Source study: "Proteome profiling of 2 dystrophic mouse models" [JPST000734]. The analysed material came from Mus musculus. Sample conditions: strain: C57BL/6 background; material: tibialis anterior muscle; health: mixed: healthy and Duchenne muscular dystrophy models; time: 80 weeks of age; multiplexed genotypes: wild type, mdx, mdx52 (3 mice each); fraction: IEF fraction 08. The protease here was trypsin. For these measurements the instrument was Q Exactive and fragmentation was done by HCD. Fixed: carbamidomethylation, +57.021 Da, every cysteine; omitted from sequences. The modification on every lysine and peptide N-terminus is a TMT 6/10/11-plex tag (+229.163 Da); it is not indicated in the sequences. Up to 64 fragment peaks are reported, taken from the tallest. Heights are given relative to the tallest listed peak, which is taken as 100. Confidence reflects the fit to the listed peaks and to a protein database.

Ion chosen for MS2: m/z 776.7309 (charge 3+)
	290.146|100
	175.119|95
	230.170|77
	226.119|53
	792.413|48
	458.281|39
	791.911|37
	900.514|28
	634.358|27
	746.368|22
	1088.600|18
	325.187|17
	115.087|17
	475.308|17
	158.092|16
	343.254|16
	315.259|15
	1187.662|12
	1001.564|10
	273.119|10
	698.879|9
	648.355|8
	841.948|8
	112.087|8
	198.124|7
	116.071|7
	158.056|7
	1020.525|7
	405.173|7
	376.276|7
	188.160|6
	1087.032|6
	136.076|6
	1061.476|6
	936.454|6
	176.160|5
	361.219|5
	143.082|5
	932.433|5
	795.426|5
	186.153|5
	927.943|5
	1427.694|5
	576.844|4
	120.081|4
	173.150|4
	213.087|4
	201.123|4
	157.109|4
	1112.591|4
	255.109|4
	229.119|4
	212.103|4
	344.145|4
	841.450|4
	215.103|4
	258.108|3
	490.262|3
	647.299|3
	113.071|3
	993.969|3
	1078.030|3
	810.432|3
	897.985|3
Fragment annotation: immonium R-17 (112.087); immonium F (120.081); y1-18 (157.109); y1-17 (158.092); y1 (175.119); DV internal (215.103); cleaved tag (230.170); y2-17 (273.119); y2 (290.146); a1 (315.259); b1 (343.254); y3 (405.173); b2 (458.281); b5(2+) (576.844); b6(2+) (634.358); y5 (647.299); b3 (648.355); b7(2+) (698.879); y6 (746.368); b9(2+) (791.911); b9(2+) M+1 (792.413); b4 (795.426); DW(kyn)FK internal (810.432); b10(2+) (841.450); b11(2+) (897.985); y8 (932.433); y9 (1061.476)
Proposed peptides:
1. IDW(kyn)FKDEADVLEDDR (prob. 90%)
Elemental formula: C97[13C]8H160N22[15N]2O35 | Theoretical neutral mass: 2327.1687 Da | Precursor mass error: +0.9 ppm | Backbone bonds with an ion: 13 of 14 | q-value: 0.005